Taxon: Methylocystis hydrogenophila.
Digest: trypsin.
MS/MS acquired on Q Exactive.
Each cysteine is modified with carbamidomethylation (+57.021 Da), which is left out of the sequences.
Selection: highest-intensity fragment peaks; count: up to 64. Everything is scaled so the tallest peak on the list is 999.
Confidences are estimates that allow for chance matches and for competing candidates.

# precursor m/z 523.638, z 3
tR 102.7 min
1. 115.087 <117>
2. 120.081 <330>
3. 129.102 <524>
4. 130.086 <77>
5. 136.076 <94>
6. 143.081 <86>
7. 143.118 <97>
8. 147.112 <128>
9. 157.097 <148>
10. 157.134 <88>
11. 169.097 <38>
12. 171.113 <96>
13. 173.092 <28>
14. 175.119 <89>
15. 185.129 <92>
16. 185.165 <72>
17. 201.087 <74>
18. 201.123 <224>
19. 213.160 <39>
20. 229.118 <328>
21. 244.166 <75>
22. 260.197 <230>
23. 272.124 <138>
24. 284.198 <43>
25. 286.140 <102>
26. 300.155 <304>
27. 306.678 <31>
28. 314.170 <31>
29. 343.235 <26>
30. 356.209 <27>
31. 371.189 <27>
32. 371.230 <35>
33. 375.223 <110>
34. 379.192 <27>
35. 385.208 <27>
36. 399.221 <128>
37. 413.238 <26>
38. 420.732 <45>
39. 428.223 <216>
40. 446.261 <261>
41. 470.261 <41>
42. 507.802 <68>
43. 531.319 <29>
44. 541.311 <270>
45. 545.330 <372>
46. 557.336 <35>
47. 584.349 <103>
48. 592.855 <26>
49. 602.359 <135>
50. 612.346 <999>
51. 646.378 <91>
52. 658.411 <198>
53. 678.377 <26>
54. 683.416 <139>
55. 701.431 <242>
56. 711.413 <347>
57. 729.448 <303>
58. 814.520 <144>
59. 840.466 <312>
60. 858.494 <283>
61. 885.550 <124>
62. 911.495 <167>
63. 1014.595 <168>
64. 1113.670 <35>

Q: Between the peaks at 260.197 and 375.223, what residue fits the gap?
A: The peaks are 115.026 apart, matching aspartate (D) with residue mass 115.027.

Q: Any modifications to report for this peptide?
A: No, there is none to report.

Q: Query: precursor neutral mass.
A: Subtract 1.00728 from the m/z and multiply the result by 3: 1567.892 Da.

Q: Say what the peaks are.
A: y1 (147.112) | y2 (260.197) | y3 (375.223) | y4 (446.261) | y5 (545.330) | y6 (658.411) | y7 (729.448) | y8 (858.494) | b4 (428.223) | b5 (541.311) | b6 (612.346) | b6(2+) (306.678) | b7 (711.413) | b7(2+) (356.209) | b8 (840.466) | b8(2+) (420.732) | b9 (911.495) | y1-18 (129.102) | y1-17 (130.086) | a6 (584.349) | a7 (683.416) | int AV-28 (143.118) | int GV (157.097) | int LA-28 (157.134) | int AV (171.113) | int EA-28 (173.092) | int LA (185.129) | int IV-28 (185.165) | int EA (201.087) | int DL-28 (201.123) | int IV (213.160) | int DL (229.118) | int GVD (272.124) | int LAV (284.198) | int VAD (286.140) | int DLA (300.155) | int EAI (314.170) | int GVDL (385.208) | int VDLA (399.221) | int LAVE (413.238)

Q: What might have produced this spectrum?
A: RGVDLAVEAIVADLK
Probability: 0.99

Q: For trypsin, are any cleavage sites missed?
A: Yes; the enzyme missed 1, after R1.

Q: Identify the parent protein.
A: Chaperonin GroEL (groL1, A0A9W6LQP1, Methylocystis echinoides), residues 118 to 132.

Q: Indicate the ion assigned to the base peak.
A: At m/z 612.346 the ion is b6, which denotes the first 6 residues (RGVDLA), charge 1+.

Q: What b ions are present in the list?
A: b4, b5, b6, b7, b8 and b9.